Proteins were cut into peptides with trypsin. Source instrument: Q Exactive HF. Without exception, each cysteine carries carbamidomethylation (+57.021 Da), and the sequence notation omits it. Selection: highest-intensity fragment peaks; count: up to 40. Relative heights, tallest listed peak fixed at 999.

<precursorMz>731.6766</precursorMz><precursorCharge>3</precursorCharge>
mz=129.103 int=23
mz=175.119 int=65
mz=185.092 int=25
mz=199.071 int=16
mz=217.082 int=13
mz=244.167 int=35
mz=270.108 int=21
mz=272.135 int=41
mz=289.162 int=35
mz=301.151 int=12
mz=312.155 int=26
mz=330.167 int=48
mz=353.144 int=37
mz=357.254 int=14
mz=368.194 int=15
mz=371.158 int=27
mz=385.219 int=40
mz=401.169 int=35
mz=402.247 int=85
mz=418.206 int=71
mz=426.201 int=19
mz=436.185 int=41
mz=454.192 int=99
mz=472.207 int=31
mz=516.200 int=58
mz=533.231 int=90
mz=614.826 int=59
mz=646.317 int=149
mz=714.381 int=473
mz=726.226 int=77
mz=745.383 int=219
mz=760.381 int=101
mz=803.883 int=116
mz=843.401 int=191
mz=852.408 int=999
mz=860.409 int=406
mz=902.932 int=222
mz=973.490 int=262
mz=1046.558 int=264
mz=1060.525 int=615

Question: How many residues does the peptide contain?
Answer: It has 20 residues.

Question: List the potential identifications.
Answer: ESATTPSTDDKSIDVLDENR - confident

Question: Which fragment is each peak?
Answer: 175.119 (y1) | 185.092 (int. PS) | 199.071 (b2-H2O) | 217.082 (b2) | 270.108 (b3-H2O) | 272.135 (y2-NH3) | 289.162 (y2) | 371.158 (b4-H2O) | 401.169 (int. PSTD) | 418.206 (y3) | 472.207 (b5-H2O) | 516.200 (y4-NH3) | 533.231 (y4) | 646.317 (y5) | 745.383 (y6) | 803.883 (y14^2+) | 852.408 (y15^2+) | 860.409 (y7) | 902.932 (y16^2+) | 973.490 (y8) | 1060.525 (y9)

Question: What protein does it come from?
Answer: Dolichyl-diphosphooligosaccharide--protein glycosyltransferase 48 kDa subunit (PPAR00522_LOCUS204, A0A7S0YD16, Polytomella parva), residues 331 to 350; it is shared, with other genes numbering 1.

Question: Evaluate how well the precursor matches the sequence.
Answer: The theoretical m/z is 731.6766, which gives an error of 0.0 ppm.

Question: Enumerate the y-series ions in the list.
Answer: y1, y2, y3, y4, y5, y6, y7, y8, y9, y14, y15 and y16.